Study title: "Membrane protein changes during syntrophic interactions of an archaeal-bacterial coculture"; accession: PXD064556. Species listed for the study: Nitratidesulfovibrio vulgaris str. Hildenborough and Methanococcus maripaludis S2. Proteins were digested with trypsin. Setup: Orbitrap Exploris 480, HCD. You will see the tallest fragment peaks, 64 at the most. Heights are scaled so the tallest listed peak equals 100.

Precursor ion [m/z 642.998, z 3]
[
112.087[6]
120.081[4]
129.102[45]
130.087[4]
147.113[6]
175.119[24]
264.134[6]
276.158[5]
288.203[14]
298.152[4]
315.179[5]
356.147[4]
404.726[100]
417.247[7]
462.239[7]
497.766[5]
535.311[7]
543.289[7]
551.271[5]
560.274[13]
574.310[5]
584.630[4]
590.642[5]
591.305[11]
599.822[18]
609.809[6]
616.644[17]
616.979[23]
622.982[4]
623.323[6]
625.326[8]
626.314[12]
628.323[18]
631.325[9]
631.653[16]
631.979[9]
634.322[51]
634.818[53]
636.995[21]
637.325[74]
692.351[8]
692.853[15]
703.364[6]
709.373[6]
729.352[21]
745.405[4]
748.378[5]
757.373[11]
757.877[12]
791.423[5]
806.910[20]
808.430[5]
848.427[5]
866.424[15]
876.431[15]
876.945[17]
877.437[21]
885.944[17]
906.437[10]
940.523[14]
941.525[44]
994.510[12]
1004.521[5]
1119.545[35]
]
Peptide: GTRVEGEFKDVTYNRR (0.99)
Molecular formula: C82H131N27O27
Calculated mass: 1925.9708 Da
Bonds covered: 9 of 15
From protein: Type 2 DNA topoisomerase 6 subunit B (top6B, Q6LYK2)
Species: Methanococcus maripaludis
Ions assigned: 175.12 -> y1, 709.37 -> y5, 404.73 -> y6++, 462.24 -> y7++, 599.82 -> y9++, 692.85 -> y11++, 757.37 -> y12++, 806.91 -> y13++, 315.18 -> b3, 543.29 -> b5, 729.35 -> b7, 876.43 -> b8, 1004.52 -> b9, 1119.55 -> b10, 560.27 -> b10++, 609.81 -> b11++, 876.95 -> b15++, 591.31 -> y4-NH3, 692.35 -> y5-NH3, 791.42 -> y6-NH3, 906.44 -> y7-NH3, 748.38 -> y12-H2O++, 298.15 -> b3-NH3, 551.27 -> b10-H2O++, 848.43 -> a8, 637.00 -> parent-H2O+++, 637.33 -> parent-NH3+++, 112.09 -> immonium R-NH3, 120.08 -> immonium F, 757.88 -> y12++ isotope